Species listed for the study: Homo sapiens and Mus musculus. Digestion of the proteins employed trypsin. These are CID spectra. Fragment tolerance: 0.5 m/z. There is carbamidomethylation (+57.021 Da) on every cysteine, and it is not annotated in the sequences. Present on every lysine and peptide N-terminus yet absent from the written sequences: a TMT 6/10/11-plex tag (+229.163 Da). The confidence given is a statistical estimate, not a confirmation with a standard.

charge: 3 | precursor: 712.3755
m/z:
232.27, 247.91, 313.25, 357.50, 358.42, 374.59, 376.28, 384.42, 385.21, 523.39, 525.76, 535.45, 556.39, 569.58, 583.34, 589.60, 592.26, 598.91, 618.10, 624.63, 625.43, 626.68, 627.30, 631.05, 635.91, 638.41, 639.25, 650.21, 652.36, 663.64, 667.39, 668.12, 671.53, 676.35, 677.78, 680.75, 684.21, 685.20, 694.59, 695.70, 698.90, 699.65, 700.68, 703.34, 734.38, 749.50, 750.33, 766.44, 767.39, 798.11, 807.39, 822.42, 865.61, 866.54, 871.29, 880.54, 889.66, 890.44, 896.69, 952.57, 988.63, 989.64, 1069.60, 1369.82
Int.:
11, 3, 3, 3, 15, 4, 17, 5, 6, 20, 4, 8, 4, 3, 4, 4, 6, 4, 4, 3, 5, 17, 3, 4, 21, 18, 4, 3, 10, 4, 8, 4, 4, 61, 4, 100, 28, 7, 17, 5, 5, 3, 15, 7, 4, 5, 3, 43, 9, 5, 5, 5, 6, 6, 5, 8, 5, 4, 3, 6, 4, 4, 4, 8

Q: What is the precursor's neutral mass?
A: 2134.105 Da, found by subtracting 1.00728 from the m/z and multiplying the difference by 3.

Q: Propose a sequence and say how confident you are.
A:
  QPQQTQENSVQDFK | 0.99

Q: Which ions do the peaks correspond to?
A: 358.42 [b1 or y1-H2O], 376.28 [y1], 523.39 [y2], 535.45 [b7²⁺], 583.34 [b3], 635.91 [b9²⁺], 638.41 [y3], 639.25 [y3 iso1], 676.35 [b10-H2O²⁺], 766.44 [y4], 767.39 [y4 iso1], 865.61 [y5], 889.66 [y13²⁺], 952.57 [y6], 1069.60 [b7], 1369.82 [b10]

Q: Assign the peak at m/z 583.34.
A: mz=583.34; ion=b3; description=the first 3 residues (QPQ), charge 1+

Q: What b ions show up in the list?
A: b3, b7, b9 and b10.